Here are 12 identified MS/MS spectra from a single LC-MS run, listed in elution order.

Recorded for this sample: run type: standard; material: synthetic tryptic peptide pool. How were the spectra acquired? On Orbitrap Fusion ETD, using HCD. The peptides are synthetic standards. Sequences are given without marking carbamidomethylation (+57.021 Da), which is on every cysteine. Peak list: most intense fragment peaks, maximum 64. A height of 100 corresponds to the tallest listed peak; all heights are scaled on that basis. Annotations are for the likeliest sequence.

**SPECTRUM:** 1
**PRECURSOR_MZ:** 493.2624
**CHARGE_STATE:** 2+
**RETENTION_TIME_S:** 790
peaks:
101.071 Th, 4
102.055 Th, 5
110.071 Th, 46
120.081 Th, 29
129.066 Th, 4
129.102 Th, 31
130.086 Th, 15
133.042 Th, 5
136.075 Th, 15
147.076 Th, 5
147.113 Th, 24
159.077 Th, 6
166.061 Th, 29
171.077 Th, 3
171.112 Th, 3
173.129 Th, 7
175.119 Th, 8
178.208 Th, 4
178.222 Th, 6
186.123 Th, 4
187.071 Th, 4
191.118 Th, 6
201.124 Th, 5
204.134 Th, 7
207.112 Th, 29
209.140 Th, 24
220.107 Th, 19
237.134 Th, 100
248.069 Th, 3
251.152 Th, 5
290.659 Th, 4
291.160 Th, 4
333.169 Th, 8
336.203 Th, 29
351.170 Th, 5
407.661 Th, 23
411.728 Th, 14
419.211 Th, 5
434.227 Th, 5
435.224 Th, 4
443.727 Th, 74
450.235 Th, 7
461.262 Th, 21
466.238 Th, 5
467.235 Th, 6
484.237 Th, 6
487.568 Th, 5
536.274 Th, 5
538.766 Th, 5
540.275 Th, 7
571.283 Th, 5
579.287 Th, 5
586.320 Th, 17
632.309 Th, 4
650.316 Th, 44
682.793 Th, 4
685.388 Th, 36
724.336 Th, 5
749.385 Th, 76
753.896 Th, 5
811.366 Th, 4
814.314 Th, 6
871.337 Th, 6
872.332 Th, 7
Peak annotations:
- 147.113: y1
- 204.134: y2
- 351.170: y3
- 450.235: y4
- 579.287: y5
- 650.316: y6
- 749.385: y7
- 443.727: y8^2
- 237.134: b2
- 336.203: b3
- 129.102: y1-H2O
- 130.086: y1-NH3
- 186.123: y2-H2O
- 586.320: y6-CH4SO
- 632.309: y6-H2O
- 685.388: y7-CH4SO
- 411.728: y8-CH4SO^2
- 209.140: a2
- 461.262: prec-CH4SO^2
- 171.112: internal VA
- 102.055: Imm-E
- 110.071: Imm-H
Best match: VHVAEVM(ox)GK, probability 99%
Modified residues: oxidation on M7; Precursor mass error: +4.0 ppm; Intensity explained: 64%; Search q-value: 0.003

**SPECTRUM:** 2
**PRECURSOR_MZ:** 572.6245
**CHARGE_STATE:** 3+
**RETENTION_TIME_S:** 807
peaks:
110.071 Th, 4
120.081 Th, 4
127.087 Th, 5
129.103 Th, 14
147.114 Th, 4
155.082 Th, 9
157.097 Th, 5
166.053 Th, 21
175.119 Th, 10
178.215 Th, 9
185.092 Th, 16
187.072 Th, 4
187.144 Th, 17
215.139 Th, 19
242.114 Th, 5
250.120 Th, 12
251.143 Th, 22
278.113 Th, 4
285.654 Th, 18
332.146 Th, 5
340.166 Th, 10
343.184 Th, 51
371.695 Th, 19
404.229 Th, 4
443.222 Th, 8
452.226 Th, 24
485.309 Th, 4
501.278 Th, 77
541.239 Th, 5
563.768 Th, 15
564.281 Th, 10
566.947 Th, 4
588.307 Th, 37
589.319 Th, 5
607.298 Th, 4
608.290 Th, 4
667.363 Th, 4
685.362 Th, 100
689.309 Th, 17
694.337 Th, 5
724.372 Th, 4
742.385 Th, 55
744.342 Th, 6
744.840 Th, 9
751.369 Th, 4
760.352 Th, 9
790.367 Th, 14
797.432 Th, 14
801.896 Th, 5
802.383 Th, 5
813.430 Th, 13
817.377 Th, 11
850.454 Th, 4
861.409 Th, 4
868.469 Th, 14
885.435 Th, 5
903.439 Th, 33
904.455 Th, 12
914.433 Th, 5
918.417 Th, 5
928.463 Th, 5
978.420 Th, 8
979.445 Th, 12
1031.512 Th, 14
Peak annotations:
- 175.119: y1
- 404.229: y3
- 501.278: y4
- 251.143: y4^2
- 588.307: y5
- 685.362: y6
- 343.184: y6^2
- 742.385: y7
- 371.695: y7^2
- 813.430: y8
- 928.463: y9
- 751.369: y15^2
- 801.896: y16^2
- 215.139: b2
- 485.309: b5
- 903.439: b9
- 452.226: b9^2
- 1031.512: b11
- 608.290: b13^2
- 285.654: y5-H2O^2
- 667.363: y6-H2O
- 724.372: y7-H2O
- 563.768: y11-H2O^2
- 885.435: b9-H2O
- 443.222: b9-H2O^2
- 187.144: a2
- 566.947: prec-NH3^3
- 127.087: internal GP-CO
- 155.082: internal GP
- 157.097: internal PS-CO
- 185.092: internal PS
- 187.072: internal DA
- 242.114: internal GPS
- 589.319: y5 iso1
- 904.455: b9 iso1
Best match: ITAKASSEDAGPSPQTR, probability 99%
Modified residues: none; Precursor mass error: +1.8 ppm; Intensity explained: 72%; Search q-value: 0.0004

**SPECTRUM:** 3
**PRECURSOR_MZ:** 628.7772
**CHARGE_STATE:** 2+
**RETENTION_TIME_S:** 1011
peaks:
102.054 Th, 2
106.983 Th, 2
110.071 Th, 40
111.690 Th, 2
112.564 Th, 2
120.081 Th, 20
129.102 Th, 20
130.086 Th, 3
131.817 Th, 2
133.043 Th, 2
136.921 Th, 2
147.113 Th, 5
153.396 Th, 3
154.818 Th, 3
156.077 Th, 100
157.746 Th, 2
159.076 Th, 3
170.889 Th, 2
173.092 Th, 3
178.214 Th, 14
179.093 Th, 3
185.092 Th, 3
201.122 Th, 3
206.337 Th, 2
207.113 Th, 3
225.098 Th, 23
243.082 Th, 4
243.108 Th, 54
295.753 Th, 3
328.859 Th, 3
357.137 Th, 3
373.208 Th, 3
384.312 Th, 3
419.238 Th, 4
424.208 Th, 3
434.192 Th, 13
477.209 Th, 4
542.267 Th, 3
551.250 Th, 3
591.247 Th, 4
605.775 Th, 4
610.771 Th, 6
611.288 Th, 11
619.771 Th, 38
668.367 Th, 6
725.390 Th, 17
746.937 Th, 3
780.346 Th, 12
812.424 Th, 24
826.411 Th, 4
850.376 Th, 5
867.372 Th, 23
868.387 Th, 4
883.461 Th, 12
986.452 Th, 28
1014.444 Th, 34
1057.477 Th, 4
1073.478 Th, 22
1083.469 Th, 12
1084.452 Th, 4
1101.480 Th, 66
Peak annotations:
- 156.077: y1
- 243.108: y2
- 477.209: y4
- 591.247: y5
- 419.238: b3
- 780.346: b6
- 867.372: b7
- 434.192: b7^2
- 1014.444: b8
- 1101.480: b9
- 551.250: b9^2
- 225.098: y2-H2O
- 1083.469: b9-H2O
- 1084.452: b9-NH3
- 986.452: a8
- 1073.478: a9
- 619.771: prec-H2O^2
- 110.071: Imm-H
- 120.081: Imm-F
- 133.043: Imm-C(cam)
- 868.387: b7 iso1
Best match: RYVCSNSFSH, probability 99%
Modified residues: only the fixed ones; Precursor mass error: -0.4 ppm; Intensity explained: 71%; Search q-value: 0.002

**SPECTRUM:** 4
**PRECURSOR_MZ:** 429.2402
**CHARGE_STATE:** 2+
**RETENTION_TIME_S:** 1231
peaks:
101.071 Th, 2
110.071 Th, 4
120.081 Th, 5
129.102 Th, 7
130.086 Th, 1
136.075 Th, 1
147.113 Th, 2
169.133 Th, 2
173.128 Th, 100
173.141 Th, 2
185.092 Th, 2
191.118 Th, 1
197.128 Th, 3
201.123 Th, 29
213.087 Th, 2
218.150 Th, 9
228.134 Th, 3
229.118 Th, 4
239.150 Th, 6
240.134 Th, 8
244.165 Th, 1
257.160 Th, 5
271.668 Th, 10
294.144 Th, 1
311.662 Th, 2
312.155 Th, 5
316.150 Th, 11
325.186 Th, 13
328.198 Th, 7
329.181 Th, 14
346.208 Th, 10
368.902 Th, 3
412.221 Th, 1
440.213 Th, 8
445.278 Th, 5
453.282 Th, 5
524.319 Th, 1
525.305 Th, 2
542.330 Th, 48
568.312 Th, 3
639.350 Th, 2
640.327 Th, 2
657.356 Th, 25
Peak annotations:
- 218.150: y2
- 346.208: y3
- 445.278: y4
- 542.330: y5
- 271.668: y5^2
- 657.356: y6
- 329.181: y6^2
- 201.123: b2
- 316.150: b3
- 640.327: b6
- 328.198: y3-H2O
- 525.305: y5-NH3
- 639.350: y6-H2O
- 173.128: a2
- 169.133: internal PV-CO
- 185.092: internal DP-CO
- 197.128: internal PV
- 213.087: internal DP
- 228.134: internal VQ
- 229.118: internal LD
- 257.160: internal QK
- 312.155: internal DPV
- 325.186: internal PVQ
- 440.213: internal DPVQ
- 453.282: internal PVQK
- 101.071: Imm-Q
Best match: SLDPVQKA, probability 99%
Modified residues: none; Precursor mass error: +0.5 ppm; Intensity explained: 87%; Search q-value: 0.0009

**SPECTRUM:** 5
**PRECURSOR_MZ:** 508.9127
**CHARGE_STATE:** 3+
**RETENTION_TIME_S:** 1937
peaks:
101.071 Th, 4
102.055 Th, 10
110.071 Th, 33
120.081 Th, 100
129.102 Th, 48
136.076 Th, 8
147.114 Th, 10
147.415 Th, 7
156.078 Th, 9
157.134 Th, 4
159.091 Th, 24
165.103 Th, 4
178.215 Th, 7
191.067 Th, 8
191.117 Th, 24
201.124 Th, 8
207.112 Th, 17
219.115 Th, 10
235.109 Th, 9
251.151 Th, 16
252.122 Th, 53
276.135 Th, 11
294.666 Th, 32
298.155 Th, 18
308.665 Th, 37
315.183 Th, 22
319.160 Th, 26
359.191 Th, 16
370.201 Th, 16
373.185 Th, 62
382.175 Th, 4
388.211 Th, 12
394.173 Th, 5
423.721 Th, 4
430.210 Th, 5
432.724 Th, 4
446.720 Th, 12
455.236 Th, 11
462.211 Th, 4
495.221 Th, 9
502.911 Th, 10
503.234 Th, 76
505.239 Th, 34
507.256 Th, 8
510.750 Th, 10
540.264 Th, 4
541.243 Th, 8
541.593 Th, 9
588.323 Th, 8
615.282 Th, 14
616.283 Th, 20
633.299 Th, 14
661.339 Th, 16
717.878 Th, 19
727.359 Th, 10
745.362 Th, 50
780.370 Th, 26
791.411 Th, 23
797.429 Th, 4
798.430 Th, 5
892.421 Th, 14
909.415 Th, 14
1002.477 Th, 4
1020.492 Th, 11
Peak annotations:
- 191.067: y2
- 319.160: y3
- 505.239: y4
- 633.299: y5
- 780.370: y6
- 909.415: y7
- 251.151: b2
- 388.211: b3
- 503.234: b4
- 252.122: b4^2
- 308.665: b5^2
- 745.362: b6
- 373.185: b6^2
- 892.421: b7
- 446.720: b7^2
- 1020.492: b8
- 510.750: b8^2
- 615.282: y5-H2O
- 382.175: y6-NH3^2
- 370.201: b3-H2O
- 727.359: b6-H2O
- 1002.477: b8-H2O
- 502.911: prec-H2O^3
- 276.135: internal FQ
- 315.183: internal WK
- 430.210: internal WKD
- 462.211: internal FQW
- 495.221: internal HDLE
- 101.071: Imm-Q
- 102.055: Imm-E
- 110.071: Imm-H
- 120.081: Imm-F
- 159.091: Imm-W
Best match: HLHDLEFQWKDG, probability 99%
Modified residues: none; Precursor mass error: +0.4 ppm; Intensity explained: 67%; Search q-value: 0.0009

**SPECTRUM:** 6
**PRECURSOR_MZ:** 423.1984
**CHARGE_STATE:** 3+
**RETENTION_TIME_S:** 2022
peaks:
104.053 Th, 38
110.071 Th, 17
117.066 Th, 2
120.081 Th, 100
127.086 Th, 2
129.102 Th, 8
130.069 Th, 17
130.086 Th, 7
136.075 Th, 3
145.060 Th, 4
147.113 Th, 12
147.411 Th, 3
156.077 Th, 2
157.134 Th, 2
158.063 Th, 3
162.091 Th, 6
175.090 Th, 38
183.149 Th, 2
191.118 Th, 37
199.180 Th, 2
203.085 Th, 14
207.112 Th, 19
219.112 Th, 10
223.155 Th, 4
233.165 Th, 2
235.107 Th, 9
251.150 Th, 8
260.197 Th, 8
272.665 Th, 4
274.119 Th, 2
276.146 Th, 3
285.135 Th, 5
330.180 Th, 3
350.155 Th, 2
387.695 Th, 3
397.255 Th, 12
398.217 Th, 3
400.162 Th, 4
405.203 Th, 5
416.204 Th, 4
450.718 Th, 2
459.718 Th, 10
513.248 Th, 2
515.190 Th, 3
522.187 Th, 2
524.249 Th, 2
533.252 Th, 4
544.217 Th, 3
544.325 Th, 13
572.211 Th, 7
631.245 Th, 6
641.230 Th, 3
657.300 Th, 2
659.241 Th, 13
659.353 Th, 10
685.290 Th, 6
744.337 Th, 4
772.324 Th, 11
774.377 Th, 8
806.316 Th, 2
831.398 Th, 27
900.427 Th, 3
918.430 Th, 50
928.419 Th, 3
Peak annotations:
- 147.113: y1
- 260.197: y2
- 397.255: y3
- 544.325: y4
- 272.665: y4^2
- 659.353: y5
- 330.180: y5^2
- 774.377: y6
- 387.695: y6^2
- 831.398: y7
- 416.204: y7^2
- 918.430: y8
- 459.718: y8^2
- 533.252: y9^2
- 203.085: b2
- 350.155: b3
- 129.102: y1-H2O
- 130.086: y1-NH3
- 900.427: y8-H2O
- 450.718: y8-H2O^2
- 524.249: y9-H2O^2
- 175.090: a2
- 117.066: internal SG-CO
- 145.060: internal SG
- 191.118: internal AF-CO
- 207.112: internal FS-CO
- 219.112: internal AF
- 223.155: internal HI-CO
- 235.107: internal FS
- 251.150: internal HI
- 285.135: internal FH
- 398.217: internal FHI
- 400.162: internal DFH
- 513.248: internal DFHI
- 515.190: internal DDFH
- 104.053: Imm-M
- 110.071: Imm-H
- 120.081: Imm-F
Best match: MAFSGDDFHIK, probability 99%
Modified residues: none; Precursor mass error: +2.4 ppm; Intensity explained: 81%; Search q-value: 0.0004

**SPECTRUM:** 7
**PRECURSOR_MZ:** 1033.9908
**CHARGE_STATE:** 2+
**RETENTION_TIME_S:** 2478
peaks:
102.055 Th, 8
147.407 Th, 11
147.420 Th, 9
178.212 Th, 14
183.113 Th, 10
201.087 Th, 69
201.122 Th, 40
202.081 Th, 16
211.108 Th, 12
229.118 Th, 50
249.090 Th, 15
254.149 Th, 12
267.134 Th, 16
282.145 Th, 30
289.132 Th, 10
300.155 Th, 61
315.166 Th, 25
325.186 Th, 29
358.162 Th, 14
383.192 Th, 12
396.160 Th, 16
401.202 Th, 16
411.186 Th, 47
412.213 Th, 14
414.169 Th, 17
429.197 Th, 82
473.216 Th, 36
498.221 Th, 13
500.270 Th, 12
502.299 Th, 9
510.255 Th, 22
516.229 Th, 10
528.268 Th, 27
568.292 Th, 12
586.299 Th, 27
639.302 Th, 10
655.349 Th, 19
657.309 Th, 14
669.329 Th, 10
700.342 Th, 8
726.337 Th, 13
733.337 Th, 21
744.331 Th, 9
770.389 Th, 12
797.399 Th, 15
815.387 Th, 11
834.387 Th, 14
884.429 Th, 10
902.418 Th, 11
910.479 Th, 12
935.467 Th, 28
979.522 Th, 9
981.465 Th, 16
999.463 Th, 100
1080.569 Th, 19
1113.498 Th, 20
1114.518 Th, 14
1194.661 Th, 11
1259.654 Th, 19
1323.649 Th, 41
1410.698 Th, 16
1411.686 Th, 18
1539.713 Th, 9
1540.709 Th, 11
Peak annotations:
- 267.134: y2
- 414.169: y3
- 655.349: y5
- 815.387: y6
- 902.418: y7
- 999.463: y8
- 1113.498: y9
- 1323.649: y11
- 1410.698: y12
- 1539.713: y13
- 884.429: y15^2
- 229.118: b2
- 300.155: b3
- 429.197: b4
- 528.268: b5
- 657.309: b6
- 744.331: b7
- 1540.709: b14
- 396.160: y3-H2O
- 935.467: y8-CH4SO
- 981.465: y8-H2O
- 1259.654: y11-CH4SO
- 211.108: b2-H2O
- 282.145: b3-H2O
- 411.186: b4-H2O
- 510.255: b5-H2O
- 639.302: b6-H2O
- 726.337: b7-H2O
- 102.055: a1
- 201.122: a2
- 401.202: a4
- 500.270: a5
- 201.087: internal AE
- 249.090: internal M(ox)T
- 289.132: internal CK
- 325.186: internal PLN
- 358.162: internal EVE
- 412.213: internal SPLN
- 473.216: internal PSCK
- 586.299: internal PSCKI
- 733.337: internal PSCKIM(ox)
- 1114.518: y9 iso1
- 1411.686: y12 iso1
Best match: EVAEVESPLNPSCKIM(ox)TF, probability 99%
Modified residues: oxidation on M16; Precursor mass error: -1.4 ppm; Intensity explained: 80%; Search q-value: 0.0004

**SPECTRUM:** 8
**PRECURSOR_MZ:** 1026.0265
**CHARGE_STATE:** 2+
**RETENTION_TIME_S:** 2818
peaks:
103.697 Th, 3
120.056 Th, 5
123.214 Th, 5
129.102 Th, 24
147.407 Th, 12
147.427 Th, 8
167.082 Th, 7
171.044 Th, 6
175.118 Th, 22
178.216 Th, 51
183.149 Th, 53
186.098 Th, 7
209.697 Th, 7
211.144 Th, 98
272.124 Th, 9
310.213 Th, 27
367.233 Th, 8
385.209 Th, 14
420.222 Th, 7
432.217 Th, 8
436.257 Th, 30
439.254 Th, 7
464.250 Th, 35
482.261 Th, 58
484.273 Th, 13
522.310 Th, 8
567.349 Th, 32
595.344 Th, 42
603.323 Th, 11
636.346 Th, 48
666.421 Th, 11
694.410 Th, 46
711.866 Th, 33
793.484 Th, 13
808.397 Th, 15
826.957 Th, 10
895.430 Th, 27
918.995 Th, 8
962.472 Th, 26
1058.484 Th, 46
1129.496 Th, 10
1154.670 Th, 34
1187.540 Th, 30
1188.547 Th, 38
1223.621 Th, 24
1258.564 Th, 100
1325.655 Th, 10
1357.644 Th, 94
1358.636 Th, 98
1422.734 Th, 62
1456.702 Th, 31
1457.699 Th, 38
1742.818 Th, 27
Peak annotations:
- 175.118: y1
- 522.310: y4
- 636.346: y5
- 808.397: y7
- 895.430: y8
- 1058.484: y9
- 1187.540: y10
- 1258.564: y11
- 1357.644: y12
- 1456.702: y13
- 211.144: b2
- 310.213: b3
- 367.233: b4
- 482.261: b5
- 595.344: b6
- 694.410: b7
- 793.484: b8
- 464.250: b5-H2O
- 183.149: a2
- 567.349: a6
- 666.421: a7
- 272.124: internal VGD
- 385.209: internal LVGD
- 1188.547: y10 iso1
- 1358.636: y12 iso1
- 1457.699: y13 iso1
Best match: PLVGDLVVAEYSGDNAIYR, probability 99%
Modified residues: none; Precursor mass error: +0.6 ppm; Intensity explained: 70%; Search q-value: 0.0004

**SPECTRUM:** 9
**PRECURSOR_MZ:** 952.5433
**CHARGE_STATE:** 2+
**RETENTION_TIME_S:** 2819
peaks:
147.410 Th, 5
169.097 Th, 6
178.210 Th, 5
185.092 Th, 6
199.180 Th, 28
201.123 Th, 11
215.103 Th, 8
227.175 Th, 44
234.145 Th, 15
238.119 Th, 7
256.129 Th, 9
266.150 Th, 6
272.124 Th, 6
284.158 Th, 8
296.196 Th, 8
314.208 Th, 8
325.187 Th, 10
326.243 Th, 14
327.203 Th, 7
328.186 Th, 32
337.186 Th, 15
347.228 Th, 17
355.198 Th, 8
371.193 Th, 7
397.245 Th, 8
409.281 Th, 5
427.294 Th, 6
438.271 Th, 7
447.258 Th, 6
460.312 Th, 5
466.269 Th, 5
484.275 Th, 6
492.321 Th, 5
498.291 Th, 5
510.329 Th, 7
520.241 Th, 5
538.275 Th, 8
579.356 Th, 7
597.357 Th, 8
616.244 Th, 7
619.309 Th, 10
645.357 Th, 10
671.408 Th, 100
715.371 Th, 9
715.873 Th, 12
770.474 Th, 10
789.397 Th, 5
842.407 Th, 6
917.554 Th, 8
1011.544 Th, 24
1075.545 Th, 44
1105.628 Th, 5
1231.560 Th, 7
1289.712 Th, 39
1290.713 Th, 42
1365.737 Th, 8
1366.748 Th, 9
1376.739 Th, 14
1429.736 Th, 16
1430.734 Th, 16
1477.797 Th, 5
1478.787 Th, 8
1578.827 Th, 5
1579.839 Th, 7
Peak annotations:
- 234.145: y2
- 347.228: y3
- 460.312: y4
- 671.408: y6
- 770.474: y7
- 917.554: y8
- 1105.628: y10
- 1289.712: y12
- 645.357: y12^2
- 1376.739: y13
- 1477.797: y14
- 1578.827: y15
- 227.175: b2
- 326.243: b3
- 427.294: b4
- 409.281: b4-H2O
- 510.329: b5-H2O
- 597.357: b6-H2O
- 199.180: a2
- 185.092: internal SP
- 201.123: internal VT
- 272.124: internal SPS
- 296.196: internal IVT-H2O
- 314.208: internal IVT
- 325.187: internal PNI
- 438.271: internal PNIL
- 520.241: internal PSSTF
- 619.309: internal PSSTFV
- 1290.713: y12 iso1
- 1478.787: y14 iso1
- 1579.839: y15 iso1
Best match: IIVTTSPSSTFVPNILSK, probability 99%
Modified residues: none; Precursor mass error: +2.8 ppm; Intensity explained: 59%; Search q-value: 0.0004

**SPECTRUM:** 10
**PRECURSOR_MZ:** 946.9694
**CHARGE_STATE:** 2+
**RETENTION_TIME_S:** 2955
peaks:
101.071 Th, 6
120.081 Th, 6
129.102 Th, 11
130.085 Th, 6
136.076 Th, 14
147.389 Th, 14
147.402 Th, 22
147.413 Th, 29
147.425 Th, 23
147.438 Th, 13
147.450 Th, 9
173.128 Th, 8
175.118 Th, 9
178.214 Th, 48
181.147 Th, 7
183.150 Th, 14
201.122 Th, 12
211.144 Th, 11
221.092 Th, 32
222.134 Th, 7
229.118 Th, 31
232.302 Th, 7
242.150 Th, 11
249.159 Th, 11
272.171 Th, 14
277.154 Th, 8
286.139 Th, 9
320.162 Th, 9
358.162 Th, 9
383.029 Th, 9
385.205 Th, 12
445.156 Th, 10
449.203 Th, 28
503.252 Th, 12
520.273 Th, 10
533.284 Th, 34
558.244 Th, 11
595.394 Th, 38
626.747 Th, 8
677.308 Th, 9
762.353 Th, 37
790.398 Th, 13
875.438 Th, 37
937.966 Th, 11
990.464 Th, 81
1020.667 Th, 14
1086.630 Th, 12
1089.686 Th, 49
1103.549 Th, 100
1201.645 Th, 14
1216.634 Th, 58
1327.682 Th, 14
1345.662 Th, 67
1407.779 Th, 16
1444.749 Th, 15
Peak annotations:
- 175.118: y1
- 272.171: y2
- 533.284: y4
- 762.353: y6
- 875.438: y7
- 990.464: y8
- 1103.549: y9
- 1216.634: y10
- 1444.749: y12
- 221.092: b2
- 320.162: b3
- 449.203: b4
- 677.308: b6
- 790.398: b7
- 937.966: prec-H2O^2
- 201.122: internal VE-CO
- 229.118: internal VE
- 286.139: internal GVE
- 358.162: internal EVE
- 385.205: internal GVEV
- 120.081: Imm-F
- 136.076: Imm-Y
Best match: YGVEVEIIDINDNFPR, probability 90%
Modified residues: none; Precursor mass error: -3.9 ppm; Intensity explained: 51%; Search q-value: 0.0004

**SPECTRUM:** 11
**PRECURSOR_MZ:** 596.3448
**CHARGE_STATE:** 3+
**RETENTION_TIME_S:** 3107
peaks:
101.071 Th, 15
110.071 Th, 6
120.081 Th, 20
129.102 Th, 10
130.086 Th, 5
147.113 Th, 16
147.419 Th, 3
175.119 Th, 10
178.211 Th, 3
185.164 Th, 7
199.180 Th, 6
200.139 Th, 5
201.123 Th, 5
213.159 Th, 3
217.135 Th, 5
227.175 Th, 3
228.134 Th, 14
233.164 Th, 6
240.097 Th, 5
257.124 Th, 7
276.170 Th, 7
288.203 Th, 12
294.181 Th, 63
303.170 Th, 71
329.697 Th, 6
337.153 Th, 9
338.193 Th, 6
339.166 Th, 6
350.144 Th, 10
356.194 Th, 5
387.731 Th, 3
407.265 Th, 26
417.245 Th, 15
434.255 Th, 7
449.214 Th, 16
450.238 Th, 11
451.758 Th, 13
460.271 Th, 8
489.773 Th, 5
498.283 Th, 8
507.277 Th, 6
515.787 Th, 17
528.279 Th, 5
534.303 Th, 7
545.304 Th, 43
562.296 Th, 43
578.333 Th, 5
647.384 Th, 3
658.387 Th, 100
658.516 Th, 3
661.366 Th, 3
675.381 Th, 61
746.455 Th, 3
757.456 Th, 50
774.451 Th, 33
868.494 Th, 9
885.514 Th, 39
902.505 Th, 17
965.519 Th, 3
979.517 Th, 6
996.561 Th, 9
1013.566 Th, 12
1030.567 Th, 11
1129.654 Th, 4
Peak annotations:
- 175.119: y1
- 288.203: y2
- 417.245: y3
- 545.304: y4
- 658.387: y5
- 329.697: y5^2
- 757.456: y6
- 885.514: y7
- 1013.566: y8
- 350.144: b3
- 449.214: b4
- 562.296: b5
- 675.381: b6
- 338.193: b6^2
- 774.451: b7
- 387.731: b7^2
- 902.505: b8
- 451.758: b8^2
- 1030.567: b9
- 515.787: b9^2
- 528.279: y4-NH3
- 868.494: y7-NH3
- 434.255: y7-H2O^2
- 498.283: y8-H2O^2
- 534.303: a5
- 647.384: a6
- 746.455: a7
- 185.164: internal VL-CO
- 199.180: internal LI-CO
- 200.139: internal VQ-CO
- 213.159: internal VL
- 227.175: internal LI
- 228.134: internal VQ
- 257.124: internal QQ
- 356.194: internal VQQ
- 101.071: Imm-Q
- 110.071: Imm-H
Best match: PDHVLIVQQVLQELR, probability 99%
Modified residues: none; Precursor mass error: +1.4 ppm; Intensity explained: 66%; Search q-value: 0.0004

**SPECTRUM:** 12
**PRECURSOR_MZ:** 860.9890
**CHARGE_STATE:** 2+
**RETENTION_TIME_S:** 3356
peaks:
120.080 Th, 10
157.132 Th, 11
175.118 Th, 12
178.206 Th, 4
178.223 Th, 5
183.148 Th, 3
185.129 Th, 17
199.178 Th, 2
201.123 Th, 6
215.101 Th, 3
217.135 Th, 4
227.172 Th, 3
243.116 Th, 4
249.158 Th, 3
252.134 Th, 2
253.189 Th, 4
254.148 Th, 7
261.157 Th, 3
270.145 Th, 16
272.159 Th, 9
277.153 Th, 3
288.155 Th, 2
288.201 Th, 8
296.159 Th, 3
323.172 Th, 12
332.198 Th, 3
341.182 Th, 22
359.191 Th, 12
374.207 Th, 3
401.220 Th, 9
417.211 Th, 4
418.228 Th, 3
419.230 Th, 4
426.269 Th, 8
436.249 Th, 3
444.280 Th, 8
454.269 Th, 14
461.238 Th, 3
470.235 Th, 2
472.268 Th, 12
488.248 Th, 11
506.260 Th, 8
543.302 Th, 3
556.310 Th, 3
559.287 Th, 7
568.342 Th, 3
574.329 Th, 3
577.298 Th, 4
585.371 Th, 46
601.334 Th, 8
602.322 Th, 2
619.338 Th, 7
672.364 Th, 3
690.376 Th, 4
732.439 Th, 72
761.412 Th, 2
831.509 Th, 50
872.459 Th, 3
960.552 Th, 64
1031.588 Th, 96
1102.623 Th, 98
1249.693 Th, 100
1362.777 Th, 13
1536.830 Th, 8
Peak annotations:
- 175.118: y1
- 288.201: y2
- 585.371: y5
- 732.439: y6
- 831.509: y7
- 960.552: y8
- 1031.588: y9
- 1102.623: y10
- 1249.693: y11
- 1362.777: y12
- 1536.830: y14
- 185.129: b2
- 272.159: b3
- 359.191: b4
- 472.268: b5
- 619.338: b6
- 690.376: b7
- 761.412: b8
- 568.342: y5-NH3
- 543.302: y10-NH3^2
- 254.148: b3-H2O
- 341.182: b4-H2O
- 454.269: b5-H2O
- 601.334: b6-H2O
- 672.364: b7-H2O
- 872.459: b9-H2O
- 157.132: a2
- 444.280: a5
- 201.123: internal LS
- 261.157: internal LF
- 270.145: internal LSS-H2O
- 288.155: internal LSS
- 332.198: internal LFA
- 419.230: internal SLFA
- 120.080: Imm-F
Best match: ALSSLFAAEVFPTVIR, probability 99%
Modified residues: none; Precursor mass error: +4.3 ppm; Intensity explained: 85%; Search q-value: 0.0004